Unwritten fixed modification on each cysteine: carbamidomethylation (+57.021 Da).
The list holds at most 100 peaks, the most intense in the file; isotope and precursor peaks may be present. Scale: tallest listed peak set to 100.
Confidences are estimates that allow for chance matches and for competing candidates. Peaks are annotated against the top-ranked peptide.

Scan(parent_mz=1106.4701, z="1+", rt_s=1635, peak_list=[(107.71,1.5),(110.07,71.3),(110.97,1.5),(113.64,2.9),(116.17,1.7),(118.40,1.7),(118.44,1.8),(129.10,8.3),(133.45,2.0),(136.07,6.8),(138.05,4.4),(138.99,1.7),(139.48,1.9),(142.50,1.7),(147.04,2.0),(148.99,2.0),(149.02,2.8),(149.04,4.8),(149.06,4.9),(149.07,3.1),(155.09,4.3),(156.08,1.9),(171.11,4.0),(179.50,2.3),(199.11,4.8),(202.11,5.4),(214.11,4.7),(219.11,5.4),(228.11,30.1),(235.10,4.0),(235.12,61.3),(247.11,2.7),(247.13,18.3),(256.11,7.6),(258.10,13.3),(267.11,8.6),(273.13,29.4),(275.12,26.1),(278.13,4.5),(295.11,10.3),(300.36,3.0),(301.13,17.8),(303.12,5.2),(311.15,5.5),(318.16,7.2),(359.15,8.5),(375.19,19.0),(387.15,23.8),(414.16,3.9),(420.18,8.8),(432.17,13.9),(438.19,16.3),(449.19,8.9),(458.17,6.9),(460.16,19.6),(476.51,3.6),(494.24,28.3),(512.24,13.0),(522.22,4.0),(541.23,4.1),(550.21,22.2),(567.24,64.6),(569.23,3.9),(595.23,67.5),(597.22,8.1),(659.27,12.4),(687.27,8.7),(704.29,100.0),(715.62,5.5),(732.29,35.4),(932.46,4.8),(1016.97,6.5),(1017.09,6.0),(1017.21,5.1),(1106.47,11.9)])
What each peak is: {"278.13": "y3", "375.19": "y4", "512.24": "y5", "295.11": "b2", "458.17": "b3", "595.23": "b4", "732.29": "b5", "494.24": "y5-H2O", "267.11": "a2", "567.24": "a4", "704.29": "a5", "1106.47": "parent", "432.17": "int(MYH)", "438.19": "int(YHH)", "569.23": "int(MYHH)", "110.07": "imm. H", "136.07": "imm. Y"}
Call: YMYHHPTSA
Estimated probability: 0.98
Share of listed intensity explained: 50%; Backbone bonds with an ion: 5 of 8; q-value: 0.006; From protein: Plexin domain-containing protein 2 (PLXDC2, Q6UX71); Position in protein: 476-484; Precursor neutral mass: 1105.463 Da; Residues whose order the peaks leave open: Y1-M2, T7-A9

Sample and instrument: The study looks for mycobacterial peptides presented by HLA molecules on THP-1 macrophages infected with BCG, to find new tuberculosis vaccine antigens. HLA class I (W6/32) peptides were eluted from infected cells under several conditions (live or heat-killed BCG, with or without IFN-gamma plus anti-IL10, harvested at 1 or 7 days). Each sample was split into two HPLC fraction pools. The sample: organism: Homo sapiens infected with Mycobacterium bovis BCG; strain: THP-1; material: macrophage-like cells (PMA-differentiated); treatment: infection with BCG-GFP; extract: HLA class I-bound peptides (W6/32 immunoprecipitation); fraction: pooled odd HPLC fractions. Peptides analyzed as is, no protease digest. Instrument: Orbitrap Fusion Lumos.